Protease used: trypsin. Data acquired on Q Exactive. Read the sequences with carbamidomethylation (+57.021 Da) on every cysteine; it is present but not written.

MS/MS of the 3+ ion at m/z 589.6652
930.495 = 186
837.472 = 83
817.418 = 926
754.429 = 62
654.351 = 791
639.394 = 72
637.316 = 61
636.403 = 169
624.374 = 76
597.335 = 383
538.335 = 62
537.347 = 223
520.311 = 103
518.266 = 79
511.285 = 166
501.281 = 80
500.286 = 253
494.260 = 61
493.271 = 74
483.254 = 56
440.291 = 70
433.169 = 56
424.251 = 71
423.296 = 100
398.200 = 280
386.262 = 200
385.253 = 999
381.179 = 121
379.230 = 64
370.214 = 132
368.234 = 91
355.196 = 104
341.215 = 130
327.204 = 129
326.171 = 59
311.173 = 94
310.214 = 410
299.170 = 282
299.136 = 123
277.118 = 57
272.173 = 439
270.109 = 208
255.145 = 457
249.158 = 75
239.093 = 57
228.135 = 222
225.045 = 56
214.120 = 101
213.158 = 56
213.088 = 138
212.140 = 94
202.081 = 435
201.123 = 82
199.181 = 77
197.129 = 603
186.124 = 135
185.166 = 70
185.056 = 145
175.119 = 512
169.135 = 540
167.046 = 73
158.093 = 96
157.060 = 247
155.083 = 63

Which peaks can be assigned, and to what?
175.119 -> y1+; 272.173 -> y2+; 385.253 -> y3+; 500.286 -> y4+; 597.335 -> y5+; 299.170 -> y5++; 654.351 -> y6+; 817.418 -> y7+; 930.495 -> y8+; 202.081 -> b2+; 299.136 -> b3+; 398.200 -> b4+; 511.285 -> b5+; 624.374 -> b6+; 837.472 -> b8+; 158.093 -> y1-NH3+; 255.145 -> y2-NH3+; 368.234 -> y3-NH3+; 483.254 -> y4-NH3+; 185.056 -> b2-NH3+; 381.179 -> b4-NH3+; 493.271 -> b5-H2O+; 494.260 -> b5-NH3+; 169.135 -> int PV-CO; 185.166 -> int VI-CO; 197.129 -> int PV; 213.158 -> int VI; 228.135 -> int LN; 270.109 -> int GPD; 310.214 -> int PVI; 311.173 -> int NPV; 326.171 -> int PDL; 327.204 -> int LNV; 341.215 -> int ILN; 423.296 -> int PVIL; 424.251 -> int NPVI; 433.169 -> int YGPD; 636.403 -> int PVILNV

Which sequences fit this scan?
SNPVILNVLYGPDLPR
Confidence in the match: 99%